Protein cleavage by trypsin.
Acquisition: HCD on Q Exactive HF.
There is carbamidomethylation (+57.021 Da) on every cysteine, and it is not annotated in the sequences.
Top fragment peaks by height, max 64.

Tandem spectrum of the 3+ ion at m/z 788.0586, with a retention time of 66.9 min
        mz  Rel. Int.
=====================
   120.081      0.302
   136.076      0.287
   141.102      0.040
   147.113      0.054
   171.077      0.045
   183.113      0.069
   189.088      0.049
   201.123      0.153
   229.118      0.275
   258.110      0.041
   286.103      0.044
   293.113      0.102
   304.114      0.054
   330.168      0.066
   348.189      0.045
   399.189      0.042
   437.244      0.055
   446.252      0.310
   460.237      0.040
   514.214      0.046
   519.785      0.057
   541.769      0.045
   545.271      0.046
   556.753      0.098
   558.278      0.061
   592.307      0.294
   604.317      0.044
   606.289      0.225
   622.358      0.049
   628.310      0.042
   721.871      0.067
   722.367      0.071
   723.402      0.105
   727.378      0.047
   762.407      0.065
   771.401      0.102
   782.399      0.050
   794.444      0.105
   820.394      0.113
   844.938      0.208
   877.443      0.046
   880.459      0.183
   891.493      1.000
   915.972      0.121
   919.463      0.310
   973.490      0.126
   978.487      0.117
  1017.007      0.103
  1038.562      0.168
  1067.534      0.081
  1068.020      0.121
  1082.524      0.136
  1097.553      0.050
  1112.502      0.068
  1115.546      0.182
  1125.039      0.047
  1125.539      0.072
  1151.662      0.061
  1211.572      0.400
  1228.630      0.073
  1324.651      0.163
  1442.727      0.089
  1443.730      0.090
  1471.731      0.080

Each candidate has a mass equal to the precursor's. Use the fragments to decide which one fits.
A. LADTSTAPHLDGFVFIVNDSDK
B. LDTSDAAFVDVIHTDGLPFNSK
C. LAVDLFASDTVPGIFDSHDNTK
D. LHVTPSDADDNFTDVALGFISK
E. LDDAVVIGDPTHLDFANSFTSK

Final answer: B, LDTSDAAFVDVIHTDGLPFNSK.

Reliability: 0.99
Fragment assignments: 120.081 = imm(F), 147.113 = y1, 201.123 = a2, 229.118 = b2, 258.110 = int. DAA, 286.103 = int. DTS-H2O, 304.114 = int. DTS, 330.168 = b3, 348.189 = y3, 399.189 = b4-H2O, 514.214 = b5-H2O, 558.278 = y10^2, 592.307 = y5, 721.871 = y13^2, 722.367 = y13^2 isotope, 762.407 = y7, 771.401 = y14^2, 820.394 = b16-H2O^2, 844.938 = y15^2, 877.443 = y8, 880.459 = y16^2, 915.972 = y17^2, 973.490 = y18^2, 978.487 = y9, 1017.007 = y19^2, 1067.534 = y20^2, 1097.553 = y10-H2O, 1115.546 = y10, 1125.039 = y21^2, 1125.539 = y21^2 isotope, 1228.630 = y11, 1442.727 = y13, 1443.730 = y13 isotope